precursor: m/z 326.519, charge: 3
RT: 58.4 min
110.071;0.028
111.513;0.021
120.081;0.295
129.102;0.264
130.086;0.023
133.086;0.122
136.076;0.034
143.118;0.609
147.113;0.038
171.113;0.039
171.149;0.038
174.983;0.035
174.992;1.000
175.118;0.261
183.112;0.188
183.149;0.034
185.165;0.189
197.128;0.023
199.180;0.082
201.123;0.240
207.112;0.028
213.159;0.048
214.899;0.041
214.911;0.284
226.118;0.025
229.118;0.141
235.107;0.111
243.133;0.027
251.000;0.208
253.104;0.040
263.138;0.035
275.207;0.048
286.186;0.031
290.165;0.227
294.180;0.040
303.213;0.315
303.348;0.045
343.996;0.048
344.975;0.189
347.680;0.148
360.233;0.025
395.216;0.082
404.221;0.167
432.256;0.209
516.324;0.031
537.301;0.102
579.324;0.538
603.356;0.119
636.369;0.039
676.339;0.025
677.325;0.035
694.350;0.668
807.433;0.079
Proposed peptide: AVLDFEKR
Conf.: firm
Runners-up: none found
Mods: none
Molecular formula: C44H72N12O13
Theoretical neutral mass: 976.5342 Da
Share of listed intensity explained: 56%
Backbone bonds with an ion: 6 of 7
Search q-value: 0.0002
Protein: Acetyl-coenzyme A carboxylase carboxyl transferase subunit alpha (accA, B9L7W0)
Location: 2-9
Observed mass: 976.535 Da
Stretches of unproven order: A1-V2
Fragment assignments: imm. F 120.08; a2 143.12; b2 171.11; y1 175.12; int. VL-28 185.17; int. LD-28 201.12; int. VL 213.16; int. LD 229.12; y2-17 286.19; y4^2 290.17; y2 303.21; y5^2 347.68; y6-18^2 395.22; y6^2 404.22; y3 432.26; y4 579.32; y5-18 676.34; y5-17 677.33; y5 694.35; y6 807.43

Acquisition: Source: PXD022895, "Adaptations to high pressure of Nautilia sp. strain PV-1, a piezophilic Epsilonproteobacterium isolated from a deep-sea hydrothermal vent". Taxon: Nautilia sp. PV-1. Experimental condition: strain: PV-1; material: cells; genome: NZ_CP026530. Digestion was done with trypsin. The data come from Q Exactive HF.